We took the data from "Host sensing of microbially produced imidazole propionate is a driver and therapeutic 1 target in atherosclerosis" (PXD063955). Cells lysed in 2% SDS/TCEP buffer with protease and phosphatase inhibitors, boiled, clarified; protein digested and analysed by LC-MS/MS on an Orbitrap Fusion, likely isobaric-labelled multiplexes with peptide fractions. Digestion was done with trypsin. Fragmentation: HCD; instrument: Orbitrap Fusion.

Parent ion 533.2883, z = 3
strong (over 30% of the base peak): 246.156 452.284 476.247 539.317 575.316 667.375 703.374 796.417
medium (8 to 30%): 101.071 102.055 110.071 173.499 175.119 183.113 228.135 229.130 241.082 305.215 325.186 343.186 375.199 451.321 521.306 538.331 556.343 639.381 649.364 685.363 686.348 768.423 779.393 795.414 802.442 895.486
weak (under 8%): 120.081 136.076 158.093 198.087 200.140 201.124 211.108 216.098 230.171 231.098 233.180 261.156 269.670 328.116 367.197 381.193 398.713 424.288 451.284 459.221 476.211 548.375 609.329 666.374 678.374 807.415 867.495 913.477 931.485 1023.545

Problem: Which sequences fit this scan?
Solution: [TMTpro]-FSQEVQVTEAR - secure

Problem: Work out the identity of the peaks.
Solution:
101.071 → Imm-Q
102.055 → Imm-E
120.081 → Imm-F
158.093 → y1-NH3
175.119 → y1
183.113 → int. VT-H2O
198.087 → int. SQ-H2O
200.140 → int. VQ-CO
201.124 → int. VT
216.098 → int. SQ
228.135 → int. VQ
229.130 → y2-NH3
231.098 → int. TE
246.156 → y2
305.215 → whole tag
343.186 → y6-H2O++
375.199 → y3
424.288 → a1
452.284 → b1
459.221 → y4-NH3
476.247 → y4
521.306 → b2-H2O
539.317 → b2
575.316 → y5
639.381 → a3
649.364 → b3-H2O
667.375 → b3
685.363 → y6-H2O
686.348 → y6-NH3
703.374 → y6
768.423 → a4
779.393 → b4-NH3
796.417 → b4
802.442 → y7
867.495 → a5
895.486 → b5
913.477 → y8-H2O
931.485 → y8
1023.545 → b6

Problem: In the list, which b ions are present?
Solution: b1, b2, b3, b4, b5 and b6.